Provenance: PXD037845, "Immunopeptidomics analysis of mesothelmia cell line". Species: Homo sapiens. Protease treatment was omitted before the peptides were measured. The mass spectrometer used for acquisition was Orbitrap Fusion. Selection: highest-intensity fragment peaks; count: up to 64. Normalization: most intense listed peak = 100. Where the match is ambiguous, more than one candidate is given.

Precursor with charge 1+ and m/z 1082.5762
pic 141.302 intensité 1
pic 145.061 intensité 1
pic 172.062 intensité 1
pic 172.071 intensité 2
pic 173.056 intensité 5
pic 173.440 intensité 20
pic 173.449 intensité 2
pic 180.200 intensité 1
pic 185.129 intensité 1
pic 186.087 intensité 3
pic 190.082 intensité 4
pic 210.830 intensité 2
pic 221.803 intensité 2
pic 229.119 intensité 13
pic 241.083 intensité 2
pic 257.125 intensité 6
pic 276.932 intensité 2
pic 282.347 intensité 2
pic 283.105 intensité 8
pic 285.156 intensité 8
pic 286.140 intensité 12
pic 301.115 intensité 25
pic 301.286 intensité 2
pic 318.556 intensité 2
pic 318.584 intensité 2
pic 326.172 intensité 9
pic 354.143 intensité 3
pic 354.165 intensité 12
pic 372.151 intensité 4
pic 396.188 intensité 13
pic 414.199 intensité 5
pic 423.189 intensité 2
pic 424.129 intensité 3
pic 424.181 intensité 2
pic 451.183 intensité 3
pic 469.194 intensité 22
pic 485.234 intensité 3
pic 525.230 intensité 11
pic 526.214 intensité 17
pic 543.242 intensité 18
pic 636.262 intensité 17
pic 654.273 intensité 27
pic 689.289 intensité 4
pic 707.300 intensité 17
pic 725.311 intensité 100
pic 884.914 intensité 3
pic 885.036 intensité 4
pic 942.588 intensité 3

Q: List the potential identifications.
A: (pyro)-QEIDGQALLL
Confidence: 0.99
Other candidates: n/a

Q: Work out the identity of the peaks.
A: 241.083 b(2) +(pyro)-QE, 354.165 b(3) +I, 469.194 b(4) +D, 526.214 b(5) +G, 654.273 b(6) +Q, 725.311 b(7) +A, 636.262 b(6)-H2O, 707.300 b(7)-H2O, 326.172 a(3), 145.061 DG-CO internal, 173.056 DG internal, 185.129 AL internal, 186.087 GQ internal, 229.119 ID internal, 257.125 GQA internal, 286.140 IDG internal, 301.115 DGQ internal, 372.151 DGQA internal, 414.199 IDGQ internal

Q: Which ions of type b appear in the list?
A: b2, b3, b4, b5, b6 and b7.